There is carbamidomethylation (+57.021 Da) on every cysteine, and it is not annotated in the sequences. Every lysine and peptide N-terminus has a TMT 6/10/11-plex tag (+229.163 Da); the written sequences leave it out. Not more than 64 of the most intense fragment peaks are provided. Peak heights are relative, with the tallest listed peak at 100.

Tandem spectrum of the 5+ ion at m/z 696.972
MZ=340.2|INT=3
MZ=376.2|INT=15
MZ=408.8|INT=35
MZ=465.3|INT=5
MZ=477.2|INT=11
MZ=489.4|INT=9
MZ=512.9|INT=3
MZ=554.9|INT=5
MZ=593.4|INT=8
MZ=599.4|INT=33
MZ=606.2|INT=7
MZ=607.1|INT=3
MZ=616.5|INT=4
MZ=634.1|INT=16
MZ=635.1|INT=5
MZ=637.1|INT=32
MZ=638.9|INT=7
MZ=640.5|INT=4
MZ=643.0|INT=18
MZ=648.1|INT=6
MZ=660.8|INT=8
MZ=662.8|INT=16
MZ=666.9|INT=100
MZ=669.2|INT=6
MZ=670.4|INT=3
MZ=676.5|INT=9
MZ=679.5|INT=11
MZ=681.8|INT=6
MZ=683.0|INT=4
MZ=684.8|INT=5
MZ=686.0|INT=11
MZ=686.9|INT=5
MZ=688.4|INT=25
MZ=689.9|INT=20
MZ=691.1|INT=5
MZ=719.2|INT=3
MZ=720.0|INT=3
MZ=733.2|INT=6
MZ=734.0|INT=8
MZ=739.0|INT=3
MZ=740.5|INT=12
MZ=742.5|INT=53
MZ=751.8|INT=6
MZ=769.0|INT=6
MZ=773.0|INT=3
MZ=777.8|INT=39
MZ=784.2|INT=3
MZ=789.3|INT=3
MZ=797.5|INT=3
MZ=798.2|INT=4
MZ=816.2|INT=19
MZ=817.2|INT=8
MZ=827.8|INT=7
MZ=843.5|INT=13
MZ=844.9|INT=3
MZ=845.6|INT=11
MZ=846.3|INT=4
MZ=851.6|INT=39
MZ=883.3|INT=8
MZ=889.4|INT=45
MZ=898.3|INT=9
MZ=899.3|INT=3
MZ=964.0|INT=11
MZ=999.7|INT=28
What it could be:
1) NADLHSGTELIVDNSMAPASDLALPLETK, 99%
Modified residues: only the fixed ones; Chemical formula: C145[13C]8H252N36[15N]2O51S; Theoretical neutral mass: 3479.8223 Da; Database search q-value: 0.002; Protein: Microtubule-associated protein 4 (Map4, P27546); Residues the ladder does not order: N1-L10, I11-V12, D13-S15, P18-L24
Fragment matches: 742.5 [y12(2+)]; 889.4 [b15-18(2+)]; 777.8 [y13(2+)]; 408.8 [y5(2+)]; 999.7 [b17(2+)]; 816.2 [y5]; 634.1 [b10(2+)]; 376.2 [y1]; 843.5 [y14(2+)]; 740.5 [b12(2+)]; 964.0 [b16(2+)]; 477.2 [y2]; 898.3 [b15(2+)]; 817.2 [y5 13C]; 606.2 [y3]; 719.2 [y4]; 607.1 [y3 13C]

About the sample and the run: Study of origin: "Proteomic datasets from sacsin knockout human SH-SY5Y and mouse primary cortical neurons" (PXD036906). The sample is from Mus musculus. Enzyme used for proteolysis: trypsin. How were the ions fragmented? By CID. Expect fragment mass errors of up to 0.5 m/z.